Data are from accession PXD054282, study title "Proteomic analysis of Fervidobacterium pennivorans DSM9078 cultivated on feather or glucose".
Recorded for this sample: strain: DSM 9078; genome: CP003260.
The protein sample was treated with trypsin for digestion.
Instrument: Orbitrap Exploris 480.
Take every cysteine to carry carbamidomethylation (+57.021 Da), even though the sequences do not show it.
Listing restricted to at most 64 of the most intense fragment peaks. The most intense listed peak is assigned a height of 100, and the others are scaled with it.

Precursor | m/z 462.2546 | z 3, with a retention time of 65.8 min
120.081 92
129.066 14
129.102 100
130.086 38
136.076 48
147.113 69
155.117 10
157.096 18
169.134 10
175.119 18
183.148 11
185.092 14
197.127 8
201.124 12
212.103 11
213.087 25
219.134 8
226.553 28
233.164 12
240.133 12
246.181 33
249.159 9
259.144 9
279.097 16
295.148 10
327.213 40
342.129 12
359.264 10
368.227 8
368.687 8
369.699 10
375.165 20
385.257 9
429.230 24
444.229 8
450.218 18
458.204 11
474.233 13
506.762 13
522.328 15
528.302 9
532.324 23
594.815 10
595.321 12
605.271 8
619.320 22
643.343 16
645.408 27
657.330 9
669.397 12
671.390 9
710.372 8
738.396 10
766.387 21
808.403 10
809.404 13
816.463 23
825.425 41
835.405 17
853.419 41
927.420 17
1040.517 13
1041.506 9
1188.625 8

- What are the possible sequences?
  {"VPDEKFFYIVK": "99%"}

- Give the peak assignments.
  - 120.081: F immonium
- 129.102: y1-H2O
- 130.086: y1-NH3
- 136.076: Y immonium
- 147.113: y1
- 169.134: a2
- 197.127: b2
- 246.181: y2
- 342.129: int. PDE
- 359.264: y3
- 429.230: y10^3
- 458.204: int. FFY
- 522.328: y4
- 528.302: y8-H2O^2
- 594.815: y9^2
- 595.321: y9^2 M+1
- 643.343: y10^2
- 669.397: y5
- 816.463: y6
- 1188.625: y9